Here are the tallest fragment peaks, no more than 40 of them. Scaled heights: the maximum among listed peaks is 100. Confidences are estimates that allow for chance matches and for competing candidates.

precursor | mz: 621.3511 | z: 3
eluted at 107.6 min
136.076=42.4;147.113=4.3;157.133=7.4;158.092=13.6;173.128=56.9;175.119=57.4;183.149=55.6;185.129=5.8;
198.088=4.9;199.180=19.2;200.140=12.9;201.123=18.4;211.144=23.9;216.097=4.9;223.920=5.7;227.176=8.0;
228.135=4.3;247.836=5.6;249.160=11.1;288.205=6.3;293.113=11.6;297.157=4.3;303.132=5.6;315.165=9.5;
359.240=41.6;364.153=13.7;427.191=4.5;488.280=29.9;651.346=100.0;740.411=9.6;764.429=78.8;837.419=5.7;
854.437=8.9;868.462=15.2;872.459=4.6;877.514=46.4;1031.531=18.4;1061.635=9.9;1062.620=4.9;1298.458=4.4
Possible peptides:
1. SLNLSNTAAILIYEALR (99%)
Calculated mass: 1861.0309 Da; Mass error: +0.3 ppm; Explained intensity: 78%; Cleavages seen: 10 of 16; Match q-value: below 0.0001; From protein: Putative tRNA (cytidine(34)-2'-O)-methyltransferase (trmL, A0A0B6AP15); Location: 133-149; Organism: Priestia megaterium; Precursor neutral mass: 1861.031 Da
Fragment ions:
m/z 651.346: y5
m/z 764.429: y6
m/z 175.119: y1
m/z 173.128: a2
m/z 877.514: y7
m/z 136.076: imm(Y)
m/z 359.240: y3
m/z 488.280: y4
m/z 199.180: int IL-CO
m/z 201.123: b2
m/z 364.153: int YEA
m/z 158.092: y1-NH3
m/z 200.140: int LN-CO
m/z 293.113: int YE
m/z 1061.635: y9
m/z 315.165: b3
m/z 854.437: b9-H2O
m/z 227.176: int IL
m/z 157.133: int AI-CO
m/z 288.205: y2
m/z 185.129: int AI
m/z 303.132: int SNT
m/z 216.097: int NT
m/z 198.088: int NT-H2O
m/z 228.135: int LN
m/z 297.157: b3-H2O

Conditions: The sample was obtained from Priestia megaterium NBRC 15308 = ATCC 14581. The sample: strain: NBRC 15308 (ATCC 14581). Proteins were digested with trypsin. Acquired on Q Exactive.